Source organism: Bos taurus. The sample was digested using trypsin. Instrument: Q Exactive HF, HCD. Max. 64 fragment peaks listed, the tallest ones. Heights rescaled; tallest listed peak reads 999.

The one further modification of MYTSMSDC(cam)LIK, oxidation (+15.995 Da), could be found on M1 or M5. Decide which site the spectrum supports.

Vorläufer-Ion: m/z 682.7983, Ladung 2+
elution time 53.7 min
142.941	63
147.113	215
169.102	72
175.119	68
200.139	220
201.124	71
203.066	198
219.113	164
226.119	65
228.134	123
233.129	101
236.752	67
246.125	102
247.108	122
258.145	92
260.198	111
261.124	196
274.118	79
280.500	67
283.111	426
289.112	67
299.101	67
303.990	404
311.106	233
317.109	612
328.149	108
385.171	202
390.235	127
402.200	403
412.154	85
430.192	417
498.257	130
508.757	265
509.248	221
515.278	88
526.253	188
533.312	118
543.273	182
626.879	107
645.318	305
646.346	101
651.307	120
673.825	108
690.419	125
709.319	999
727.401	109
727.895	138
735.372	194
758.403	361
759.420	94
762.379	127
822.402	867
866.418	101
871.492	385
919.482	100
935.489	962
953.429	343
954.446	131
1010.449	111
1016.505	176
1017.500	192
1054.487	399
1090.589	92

M(ox)YTSMSDC(cam)LIK, with M1 as the site. The site that agrees with b2 at 311.106, y8 at 953.429 and y9 at 1054.487 is M1 and not M5.

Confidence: very high, 99%
Annotation: 147.113 y1, 247.108 b2-CH4SO, 260.198 y2, 283.111 a2, 311.106 b2, 412.154 b3, 533.312 y4, 735.372 y6, 866.418 y7, 953.429 y8, 1054.487 y9